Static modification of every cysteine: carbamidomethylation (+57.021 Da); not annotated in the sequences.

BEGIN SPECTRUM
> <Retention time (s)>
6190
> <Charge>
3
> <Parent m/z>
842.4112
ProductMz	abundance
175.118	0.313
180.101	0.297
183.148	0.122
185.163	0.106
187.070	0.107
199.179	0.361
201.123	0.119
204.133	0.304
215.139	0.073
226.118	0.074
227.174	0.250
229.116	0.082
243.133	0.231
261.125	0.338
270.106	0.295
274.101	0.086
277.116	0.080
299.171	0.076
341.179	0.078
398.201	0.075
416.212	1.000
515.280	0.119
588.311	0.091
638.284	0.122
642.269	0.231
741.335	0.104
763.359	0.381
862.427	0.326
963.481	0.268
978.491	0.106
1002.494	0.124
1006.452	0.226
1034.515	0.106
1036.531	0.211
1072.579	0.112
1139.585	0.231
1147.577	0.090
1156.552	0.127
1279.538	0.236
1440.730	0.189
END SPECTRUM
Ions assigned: 187.070 [internal-GE]; 201.123 [internal-TV]; 204.133 [y2]; 229.116 [internal-EV]; 261.125 [b2]; 270.106 [internal-PGD]; 274.101 [internal-SGE]; 277.116 [internal-FE]; 398.201 [y4-H2O]; 416.212 [y4]; 515.280 [y5]; 638.284 [b5]; 763.359 [y7]; 862.427 [y8]; 963.481 [y9]; 1006.452 [b9]; 1034.515 [y10]; 1279.538 [b12]
Rank 1: LM[Oxidation]FETPGDVSGEVLATVTM[Oxidation]VPDGK (90%)
Modifications: oxidation on M2 and oxidation on M19
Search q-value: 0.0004
Stretches of unproven order: L1-M2, F3-T5, P6-V9, S10-E12, V13-L14, T18-M19, P21-D22, G23-K24

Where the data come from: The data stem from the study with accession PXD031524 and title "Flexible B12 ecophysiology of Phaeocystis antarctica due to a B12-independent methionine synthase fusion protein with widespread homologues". The sample derives from Phaeocystis antarctica. The study examines how the Antarctic haptophyte Phaeocystis antarctica responds to a matrix of iron and vitamin B12 conditions, testing whether it requires B12. Cultures were analysed by label-free shotgun proteomics with proteogenomics, which detected a B12-independent methionine synthase fusion protein (MetE-fusion). The digestion used trypsin. Analysis was carried out on Q Exactive.